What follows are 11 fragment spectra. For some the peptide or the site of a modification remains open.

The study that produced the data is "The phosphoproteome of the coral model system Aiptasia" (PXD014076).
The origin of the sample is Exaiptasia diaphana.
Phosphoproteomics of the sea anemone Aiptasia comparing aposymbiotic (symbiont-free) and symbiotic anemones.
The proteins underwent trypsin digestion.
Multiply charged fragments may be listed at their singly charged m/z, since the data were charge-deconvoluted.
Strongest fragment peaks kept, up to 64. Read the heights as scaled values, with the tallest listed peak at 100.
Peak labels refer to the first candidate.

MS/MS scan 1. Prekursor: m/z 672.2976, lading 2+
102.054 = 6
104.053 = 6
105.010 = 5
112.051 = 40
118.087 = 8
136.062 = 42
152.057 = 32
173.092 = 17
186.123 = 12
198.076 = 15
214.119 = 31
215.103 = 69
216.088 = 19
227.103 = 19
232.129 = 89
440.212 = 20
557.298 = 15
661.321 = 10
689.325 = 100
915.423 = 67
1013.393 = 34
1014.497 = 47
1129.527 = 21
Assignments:
118.09	y1 +V
232.13	y2 +N
557.30	y5 +PEV
1013.39	b9
214.12	y2-H2O
215.10	y2-NH3
440.21	b5-NH3
689.33	b7-H3PO4
915.42	b9-H3PO4
1014.50	b10-H3PO4
227.10	internal PE
102.05	immonium E
Match: LTGQGS(+79.97)YPEVNV [80%] or LT(+79.97)GQGSYPEVNV [10%]
Localization is not certain.

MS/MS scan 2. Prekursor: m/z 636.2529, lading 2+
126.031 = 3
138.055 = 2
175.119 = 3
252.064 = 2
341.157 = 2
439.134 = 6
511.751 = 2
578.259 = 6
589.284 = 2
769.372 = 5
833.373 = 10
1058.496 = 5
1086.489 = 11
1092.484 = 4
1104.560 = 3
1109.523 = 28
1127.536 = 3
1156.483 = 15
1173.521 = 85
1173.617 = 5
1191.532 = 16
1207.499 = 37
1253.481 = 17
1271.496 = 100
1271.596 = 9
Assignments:
175.12	y1 +R
589.28	y5
833.37	y7 +PM(+15.99)
439.13	b3 +DRS(+79.97)
769.37	y7-CH4SO
1058.50	y9-H3PO4
341.16	b3-H3PO4
1271.50	parent
Match: DRS(+79.97)PM(+15.99)GGHYR [90%]

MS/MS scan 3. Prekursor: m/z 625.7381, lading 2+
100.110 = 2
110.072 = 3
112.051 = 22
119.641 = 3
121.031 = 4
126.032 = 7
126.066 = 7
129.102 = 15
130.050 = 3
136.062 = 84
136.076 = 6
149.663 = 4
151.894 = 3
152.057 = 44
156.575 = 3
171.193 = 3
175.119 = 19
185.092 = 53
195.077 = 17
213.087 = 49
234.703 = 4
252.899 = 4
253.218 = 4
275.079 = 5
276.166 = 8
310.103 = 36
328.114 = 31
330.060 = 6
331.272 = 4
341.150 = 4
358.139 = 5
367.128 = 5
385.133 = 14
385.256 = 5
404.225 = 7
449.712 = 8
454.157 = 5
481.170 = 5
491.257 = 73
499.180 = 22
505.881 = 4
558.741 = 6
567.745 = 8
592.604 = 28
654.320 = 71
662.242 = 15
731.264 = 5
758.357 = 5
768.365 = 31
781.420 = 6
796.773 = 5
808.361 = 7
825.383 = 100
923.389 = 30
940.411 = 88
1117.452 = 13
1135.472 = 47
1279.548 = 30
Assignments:
175.12	y1 +R
276.17	y2 +T
404.23	y3 +Q
491.26	y4 +S
654.32	y5 +Y
768.37	y6 +N
825.38	y7 +G
940.41	y8 +D
808.36	y7-NH3
923.39	y8-NH3
213.09	b2-H3PO4
328.11	b3-H3PO4
385.13	b4-H3PO4
499.18	b5-H3PO4
662.24	b6-H3PO4
136.08	immonium Y
Match: (+42.01)-S(+79.97)TDGNYSQTR [85%] or (+42.01)-ST(+79.97)DGNYSQTR [15%]
Localization is not certain.

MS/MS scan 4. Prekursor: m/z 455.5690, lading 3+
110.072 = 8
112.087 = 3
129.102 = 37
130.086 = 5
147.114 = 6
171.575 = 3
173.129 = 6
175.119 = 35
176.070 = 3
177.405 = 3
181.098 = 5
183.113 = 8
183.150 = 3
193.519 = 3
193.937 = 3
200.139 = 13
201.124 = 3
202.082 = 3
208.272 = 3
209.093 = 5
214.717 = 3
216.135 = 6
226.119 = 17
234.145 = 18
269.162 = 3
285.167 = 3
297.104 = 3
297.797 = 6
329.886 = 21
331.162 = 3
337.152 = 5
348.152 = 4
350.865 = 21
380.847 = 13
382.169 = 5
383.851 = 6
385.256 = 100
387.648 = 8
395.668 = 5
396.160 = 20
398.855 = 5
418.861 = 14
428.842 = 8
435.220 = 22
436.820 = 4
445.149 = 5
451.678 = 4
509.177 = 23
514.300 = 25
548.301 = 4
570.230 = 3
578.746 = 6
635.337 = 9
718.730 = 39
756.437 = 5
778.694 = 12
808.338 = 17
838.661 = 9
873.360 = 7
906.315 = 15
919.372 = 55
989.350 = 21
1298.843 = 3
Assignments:
175.12	y1 +R
385.26	y3 +PL
514.30	y4 +E
756.44	y6 +NK
200.14	b2 +KA
183.11	b2-NH3
269.16	b3-H3PO4
112.09	immonium R-NH3
Match: KAS(+79.97)LENKEPLR [99%]

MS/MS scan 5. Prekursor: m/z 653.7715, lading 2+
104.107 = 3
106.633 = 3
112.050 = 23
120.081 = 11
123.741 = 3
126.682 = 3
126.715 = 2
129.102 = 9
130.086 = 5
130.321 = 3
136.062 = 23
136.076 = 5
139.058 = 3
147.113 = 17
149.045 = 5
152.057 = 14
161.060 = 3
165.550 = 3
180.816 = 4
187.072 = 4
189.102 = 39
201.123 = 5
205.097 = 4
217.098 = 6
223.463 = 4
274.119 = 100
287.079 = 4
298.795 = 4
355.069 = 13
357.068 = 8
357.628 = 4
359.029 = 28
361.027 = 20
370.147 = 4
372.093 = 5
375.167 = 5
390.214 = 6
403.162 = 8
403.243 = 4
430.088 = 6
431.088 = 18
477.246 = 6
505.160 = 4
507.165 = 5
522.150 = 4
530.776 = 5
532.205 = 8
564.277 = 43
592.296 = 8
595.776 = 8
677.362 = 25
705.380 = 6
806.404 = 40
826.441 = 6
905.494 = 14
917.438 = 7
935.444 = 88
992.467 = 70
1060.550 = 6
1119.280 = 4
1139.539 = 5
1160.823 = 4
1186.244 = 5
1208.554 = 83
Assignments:
147.11	y1 +K
390.21	y3 +GW
477.25	y4 +S
564.28	y5 +S
677.36	y6 +I
806.40	y7 +E
935.44	y8 +E
992.47	y9 +G
1139.54	y10 +F
372.09	b3 +S(+79.97)FG
129.10	y1-H2O
130.09	y1-NH3
917.44	y8-H2O
217.10	b2-H3PO4
274.12	b3-H3PO4
403.16	b4-H3PO4
532.21	b5-H3PO4
287.08	a2
187.07	internal GE
201.12	internal IS
205.10	internal FG
120.08	immonium F
Match: S(+79.97)FGEEISSGWK [99%]

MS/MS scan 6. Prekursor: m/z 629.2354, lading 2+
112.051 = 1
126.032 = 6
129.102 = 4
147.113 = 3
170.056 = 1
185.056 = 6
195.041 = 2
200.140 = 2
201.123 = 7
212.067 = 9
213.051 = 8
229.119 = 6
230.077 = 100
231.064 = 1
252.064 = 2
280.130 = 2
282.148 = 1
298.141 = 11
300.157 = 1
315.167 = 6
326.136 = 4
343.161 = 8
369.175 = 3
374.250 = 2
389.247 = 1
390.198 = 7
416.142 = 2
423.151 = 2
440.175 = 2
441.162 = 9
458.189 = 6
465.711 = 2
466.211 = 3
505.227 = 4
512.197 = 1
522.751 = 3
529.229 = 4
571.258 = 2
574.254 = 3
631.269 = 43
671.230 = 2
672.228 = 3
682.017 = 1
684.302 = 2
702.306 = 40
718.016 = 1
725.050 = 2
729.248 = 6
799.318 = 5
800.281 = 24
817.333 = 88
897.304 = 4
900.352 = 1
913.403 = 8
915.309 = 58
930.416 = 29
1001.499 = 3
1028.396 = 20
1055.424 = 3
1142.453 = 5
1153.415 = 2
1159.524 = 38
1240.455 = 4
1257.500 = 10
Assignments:
147.11	y1 +K
390.20	y4 +GGE
505.23	y5 +D
672.23	y6 +S(+79.97)
729.25	y7 +G
800.28	y8 +A
915.31	y9 +D
1028.40	y10 +I
230.08	b2 +DN
343.16	b3 +I
458.19	b4 +D
529.23	b5 +A
129.10	y1-H2O
631.27	y7-H3PO4
702.31	y8-H3PO4
817.33	y9-H3PO4
897.30	y9-H2O
930.42	y10-H3PO4
465.71	y10-H3PO4 2+
212.07	b2-H2O
213.05	b2-NH3
326.14	b3-NH3
440.18	b4-H2O
441.16	b4-NH3
512.20	b5-NH3
315.17	a3
201.12	internal ID-CO
229.12	internal ID
300.16	internal IDA
Match: DNIDAGS(+79.97)DGGEK [99%]

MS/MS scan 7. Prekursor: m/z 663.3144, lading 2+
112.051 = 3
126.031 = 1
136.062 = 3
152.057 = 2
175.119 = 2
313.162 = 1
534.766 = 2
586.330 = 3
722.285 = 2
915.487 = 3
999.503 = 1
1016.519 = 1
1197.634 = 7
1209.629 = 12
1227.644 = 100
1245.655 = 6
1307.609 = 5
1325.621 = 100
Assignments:
175.12	y1 +R
586.33	y5
915.49	y8 +ESL
313.16	b3-H3PO4
722.29	b6-H2O
1325.62	parent
Match: RSS(+79.97)ESLPSNIR [50%] or RS(+79.97)SESLPSNIR [35%]
Localization is not certain.

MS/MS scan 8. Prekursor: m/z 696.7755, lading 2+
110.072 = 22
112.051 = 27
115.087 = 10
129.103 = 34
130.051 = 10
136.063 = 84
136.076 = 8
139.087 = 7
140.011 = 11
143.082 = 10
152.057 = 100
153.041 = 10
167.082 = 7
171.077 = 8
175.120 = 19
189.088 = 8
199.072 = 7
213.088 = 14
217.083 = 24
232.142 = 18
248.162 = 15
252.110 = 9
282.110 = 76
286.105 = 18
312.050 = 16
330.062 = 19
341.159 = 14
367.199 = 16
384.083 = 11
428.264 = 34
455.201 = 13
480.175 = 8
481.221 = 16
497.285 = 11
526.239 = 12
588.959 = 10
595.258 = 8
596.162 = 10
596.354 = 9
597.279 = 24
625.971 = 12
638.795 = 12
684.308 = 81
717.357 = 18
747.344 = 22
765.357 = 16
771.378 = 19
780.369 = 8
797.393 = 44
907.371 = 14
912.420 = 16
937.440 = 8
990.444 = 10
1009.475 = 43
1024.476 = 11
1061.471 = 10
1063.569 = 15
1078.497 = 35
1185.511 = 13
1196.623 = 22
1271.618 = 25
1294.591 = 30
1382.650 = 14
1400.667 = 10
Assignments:
175.12	y1 +R
684.31	y5
797.39	y6 +L
912.42	y7 +D
213.09	b2 +(-17.03)-QT
596.16	b5 +S(+79.97)TD
780.37	y6-NH3
282.11	b3-H3PO4
384.08	internal S(+79.97)TD
Match: (-17.03)-QTS(+79.97)TDLLTQS(+79.97)R [80%] or (-17.03)-QTS(+79.97)TDLLT(+79.97)QSR [10%] or (-17.03)-QTST(+79.97)DLLTQS(+79.97)R [5%]
Localization is not certain.

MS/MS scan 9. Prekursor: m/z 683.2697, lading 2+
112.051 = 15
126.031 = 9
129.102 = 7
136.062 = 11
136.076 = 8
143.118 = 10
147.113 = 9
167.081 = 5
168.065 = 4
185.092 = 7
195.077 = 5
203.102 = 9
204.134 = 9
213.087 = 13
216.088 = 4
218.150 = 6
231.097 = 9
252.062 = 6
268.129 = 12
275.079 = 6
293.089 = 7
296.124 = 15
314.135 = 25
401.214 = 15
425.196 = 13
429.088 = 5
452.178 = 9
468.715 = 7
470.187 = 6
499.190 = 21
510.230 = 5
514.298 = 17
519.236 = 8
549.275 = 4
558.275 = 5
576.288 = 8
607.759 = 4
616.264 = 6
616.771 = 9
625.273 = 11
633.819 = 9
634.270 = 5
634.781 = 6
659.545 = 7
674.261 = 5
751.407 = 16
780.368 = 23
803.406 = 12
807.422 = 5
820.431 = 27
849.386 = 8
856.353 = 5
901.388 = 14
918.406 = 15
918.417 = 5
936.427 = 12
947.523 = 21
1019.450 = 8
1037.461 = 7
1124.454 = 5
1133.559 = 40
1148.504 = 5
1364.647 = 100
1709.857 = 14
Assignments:
147.11	y1 +K
204.13	y2 +G
499.19	y4 +S(+79.97)Q
780.37	y7 +PAL
231.10	b2 +ET
129.10	y1-H2O
401.21	y4-H3PO4
514.30	y5-H3PO4
849.39	y8-H3PO4
425.20	y8-H3PO4 2+
936.43	y9-H3PO4
468.72	y9-H3PO4 2+
1037.46	y10-H3PO4
519.24	y10-H3PO4 2+
213.09	b2-H2O
314.14	b3-H2O
203.10	a2
674.26	parent-H2O 2+
Match: ETTSS(+79.97)PALS(+79.97)QGK [99%]

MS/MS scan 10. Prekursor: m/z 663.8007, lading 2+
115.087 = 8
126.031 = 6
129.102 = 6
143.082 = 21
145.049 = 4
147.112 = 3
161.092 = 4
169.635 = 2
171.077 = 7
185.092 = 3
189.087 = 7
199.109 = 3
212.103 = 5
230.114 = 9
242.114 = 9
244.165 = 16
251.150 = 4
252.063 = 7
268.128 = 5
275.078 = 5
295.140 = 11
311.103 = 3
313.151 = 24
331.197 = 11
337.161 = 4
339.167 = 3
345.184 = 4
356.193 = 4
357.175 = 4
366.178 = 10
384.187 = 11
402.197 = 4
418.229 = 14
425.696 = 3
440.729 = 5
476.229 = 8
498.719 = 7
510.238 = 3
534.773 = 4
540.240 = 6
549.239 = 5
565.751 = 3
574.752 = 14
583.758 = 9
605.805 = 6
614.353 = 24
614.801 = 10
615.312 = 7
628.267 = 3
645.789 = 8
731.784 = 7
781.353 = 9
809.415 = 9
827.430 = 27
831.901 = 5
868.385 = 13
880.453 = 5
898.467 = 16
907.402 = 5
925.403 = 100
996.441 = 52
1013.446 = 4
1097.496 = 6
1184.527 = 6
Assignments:
147.11	y1 +K
244.17	y2 +P
331.20	y3 +S
418.23	y4 +S
614.35	y6 +PV
781.35	y7 +S(+79.97)
868.39	y8 +S
925.40	y9 +G
996.44	y10 +A
498.72	y10 2+
1097.50	y11 +T
549.24	y11 2+
1184.53	y12 +S
143.08	b2 +AA
230.11	b3 +S
402.20	b5 +TA
129.10	y1-H2O
425.70	y8-H2O 2+
827.43	y9-H3PO4
907.40	y9-H2O
898.47	y10-H3PO4
540.24	y11-H2O 2+
583.76	y12-H2O 2+
212.10	b3-H2O
313.15	b4-H2O
384.19	b5-H2O
115.09	a2
614.80	parent-H3PO4 2+
161.09	internal ST-CO
171.08	internal ST-H2O
185.09	internal SP
189.09	internal ST
Match: AASTAGSS(+79.97)PVSSPK [98%]

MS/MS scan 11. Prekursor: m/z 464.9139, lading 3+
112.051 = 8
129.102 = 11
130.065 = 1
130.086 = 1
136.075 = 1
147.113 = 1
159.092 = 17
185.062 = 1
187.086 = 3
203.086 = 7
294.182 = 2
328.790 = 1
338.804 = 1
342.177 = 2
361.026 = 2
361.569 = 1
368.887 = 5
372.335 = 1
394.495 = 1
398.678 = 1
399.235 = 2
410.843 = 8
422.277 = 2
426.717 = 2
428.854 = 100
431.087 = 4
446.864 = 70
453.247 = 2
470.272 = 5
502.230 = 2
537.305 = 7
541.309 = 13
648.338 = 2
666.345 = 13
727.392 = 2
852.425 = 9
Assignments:
147.11	y1 +K
294.18	y2 +F
422.28	y3 +K
537.31	y4 +D
666.35	y5 +E
852.43	y6 +W
426.72	y6 2+
399.24	b4
470.27	b5 +A
541.31	b6 +A
727.39	b7 +W
129.10	y1-H2O
130.09	y1-NH3
648.34	y5-H2O
453.25	b5-NH3
342.18	internal AQAA
159.09	immonium W
Match: KAQAAAWEDKFK [99%]